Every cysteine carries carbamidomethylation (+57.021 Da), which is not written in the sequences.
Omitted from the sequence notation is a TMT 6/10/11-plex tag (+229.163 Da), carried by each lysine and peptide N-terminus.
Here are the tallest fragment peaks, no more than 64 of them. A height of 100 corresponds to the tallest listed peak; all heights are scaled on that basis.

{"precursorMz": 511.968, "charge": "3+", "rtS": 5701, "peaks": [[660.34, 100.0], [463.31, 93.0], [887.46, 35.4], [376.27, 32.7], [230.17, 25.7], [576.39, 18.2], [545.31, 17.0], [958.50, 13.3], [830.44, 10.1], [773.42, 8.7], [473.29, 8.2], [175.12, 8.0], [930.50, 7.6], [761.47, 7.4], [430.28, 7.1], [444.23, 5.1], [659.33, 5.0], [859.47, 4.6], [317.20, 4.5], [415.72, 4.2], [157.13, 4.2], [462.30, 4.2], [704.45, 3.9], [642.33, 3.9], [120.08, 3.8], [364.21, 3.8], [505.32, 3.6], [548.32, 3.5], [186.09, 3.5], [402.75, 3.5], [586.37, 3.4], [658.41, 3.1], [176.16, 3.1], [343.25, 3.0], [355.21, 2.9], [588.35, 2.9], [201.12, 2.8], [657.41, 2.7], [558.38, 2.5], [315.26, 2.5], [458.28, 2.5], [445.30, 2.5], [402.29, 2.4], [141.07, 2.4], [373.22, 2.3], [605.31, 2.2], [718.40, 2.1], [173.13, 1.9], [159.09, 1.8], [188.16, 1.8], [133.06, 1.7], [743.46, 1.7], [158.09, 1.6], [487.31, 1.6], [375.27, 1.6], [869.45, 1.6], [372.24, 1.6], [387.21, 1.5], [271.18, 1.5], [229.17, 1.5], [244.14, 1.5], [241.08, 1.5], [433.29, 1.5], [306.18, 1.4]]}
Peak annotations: 376.27 (y1 +K), 463.31 (y2 +S), 576.39 (y3 +L), 704.45 (y5 +GA), 761.47 (y6 +G), 317.20 (b1 +S), 430.28 (b2 +I), 545.31 (b3 +D), 660.34 (b4 +D), 773.42 (b5 +I), 830.44 (b6 +G), 887.46 (b7 +G), 958.50 (b8 +A), 445.30 (y2-H2O), 558.38 (y3-H2O), 743.46 (y6-H2O), 642.33 (b4-H2O), 869.45 (b7-H2O), 402.29 (a2), 859.47 (a7), 930.50 (a8), 173.13 (int. LS-CO), 186.09 (int. GGA), 201.12 (int. LS), 230.17 (intact tag)
Top hit: SIDDIGGALSK (99%)
PTMs: only the fixed ones; Chemical formula: C61[13C]8H118N14[15N]2O22; Monoisotopic mass: 1532.8816 Da; Share of listed intensity explained: 78%; Bonds covered: 10 of 10; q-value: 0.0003

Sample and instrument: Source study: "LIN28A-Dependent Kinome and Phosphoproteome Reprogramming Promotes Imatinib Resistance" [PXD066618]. Material from Homo sapiens was analysed. Experimental condition: material: cells; medium: IMDM with GlutaMAX and 10% fetal bovine serum; extract: pSer/pThr phosphopeptides (Ti4+-IMAC). Digestion of the proteins employed trypsin. Acquisition details: instrument Q Exactive Plus, fragmentation HCD.